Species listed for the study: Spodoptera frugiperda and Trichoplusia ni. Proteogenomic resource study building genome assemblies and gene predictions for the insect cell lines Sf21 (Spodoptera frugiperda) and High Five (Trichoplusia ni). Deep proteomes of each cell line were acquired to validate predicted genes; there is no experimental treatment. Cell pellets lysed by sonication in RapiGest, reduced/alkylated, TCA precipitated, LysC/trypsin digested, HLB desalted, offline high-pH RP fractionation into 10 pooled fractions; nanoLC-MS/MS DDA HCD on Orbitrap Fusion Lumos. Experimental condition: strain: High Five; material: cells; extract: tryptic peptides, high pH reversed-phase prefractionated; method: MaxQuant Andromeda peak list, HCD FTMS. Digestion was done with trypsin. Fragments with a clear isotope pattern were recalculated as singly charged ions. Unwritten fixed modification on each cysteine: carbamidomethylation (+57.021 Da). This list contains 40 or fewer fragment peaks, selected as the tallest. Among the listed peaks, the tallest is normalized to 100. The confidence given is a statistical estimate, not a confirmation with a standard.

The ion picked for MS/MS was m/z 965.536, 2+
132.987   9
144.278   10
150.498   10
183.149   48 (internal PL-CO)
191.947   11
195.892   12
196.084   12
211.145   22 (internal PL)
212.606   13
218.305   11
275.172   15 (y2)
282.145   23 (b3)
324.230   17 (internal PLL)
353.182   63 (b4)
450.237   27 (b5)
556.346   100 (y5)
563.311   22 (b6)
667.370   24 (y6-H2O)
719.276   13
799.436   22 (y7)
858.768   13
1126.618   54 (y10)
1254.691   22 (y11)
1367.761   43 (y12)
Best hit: [Gln->pyro-Glu]-QAVAPLLQDVINEPALQK, probability 0.99
Calculated monoisotopic mass: 1929.0571 Da; Intensity explained: 82%; Cleavages seen: 9 of 17; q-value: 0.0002; Protein match: Conserved oligomeric Golgi complex subunit 2 (LOC113498660, A0A7E5W2Q7); Protein positions: 243-260; Species: Trichoplusia ni; Stretches of unproven order: Q1-V3, D9-I11, N12-E13, P14-L16, Q17-K18